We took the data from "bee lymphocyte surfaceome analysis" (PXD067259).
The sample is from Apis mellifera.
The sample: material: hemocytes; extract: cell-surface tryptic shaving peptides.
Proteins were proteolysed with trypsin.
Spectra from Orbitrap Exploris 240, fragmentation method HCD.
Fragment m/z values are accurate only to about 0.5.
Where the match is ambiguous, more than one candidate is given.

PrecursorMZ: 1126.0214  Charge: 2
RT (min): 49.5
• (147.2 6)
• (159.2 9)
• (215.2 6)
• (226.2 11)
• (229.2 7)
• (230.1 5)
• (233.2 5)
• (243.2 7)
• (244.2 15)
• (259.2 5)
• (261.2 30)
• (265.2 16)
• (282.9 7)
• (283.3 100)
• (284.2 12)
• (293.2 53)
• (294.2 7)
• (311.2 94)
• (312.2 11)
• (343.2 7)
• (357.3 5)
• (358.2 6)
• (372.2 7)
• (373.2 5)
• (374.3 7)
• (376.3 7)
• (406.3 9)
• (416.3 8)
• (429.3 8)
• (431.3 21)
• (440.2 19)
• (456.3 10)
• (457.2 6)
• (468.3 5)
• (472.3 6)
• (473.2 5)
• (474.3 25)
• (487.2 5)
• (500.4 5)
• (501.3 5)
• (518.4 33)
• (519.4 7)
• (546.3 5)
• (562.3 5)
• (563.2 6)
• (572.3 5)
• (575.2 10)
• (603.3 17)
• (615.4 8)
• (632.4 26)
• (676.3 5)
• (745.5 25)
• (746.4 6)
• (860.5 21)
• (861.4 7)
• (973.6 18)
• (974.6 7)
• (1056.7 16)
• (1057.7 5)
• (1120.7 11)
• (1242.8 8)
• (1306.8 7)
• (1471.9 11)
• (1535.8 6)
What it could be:
* YFYEIDNWM(ox)LDLNSGLNK	0.99
Modifications: oxidation on M9; Formula: C103H147N23O32S; Share of listed intensity explained: 70%; Backbone bonds with an ion: 15 of 17; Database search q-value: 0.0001; Neutral mass: 2250.028 Da; Residues the ladder does not order: Y1-F2, D6-N7
Fragment matches: 147.2 (y1), 159.2 (imm W), 243.2 (y2-18), 244.2 (y2-17), 261.2 (y2), 283.3 (a2), 293.2 (b2-18), 311.2 (b2), 357.3 (y3-17), 374.3 (y3), 431.3 (y4), 456.3 (b3-18), 474.3 (b3), 487.2 (y9(2+)), 500.4 (y5-18), 501.3 (y5-17), 518.4 (y5), 519.4 (y5 13C), 575.2 (a4), 603.3 (b4), 615.4 (y6-17), 632.4 (y6), 745.5 (y7), 746.4 (y7 13C), 860.5 (y8), 861.4 (y8 13C), 973.6 (y9), 974.6 (y9 13C), 1120.7 (y10), 1306.8 (y11), 1535.8 (y13)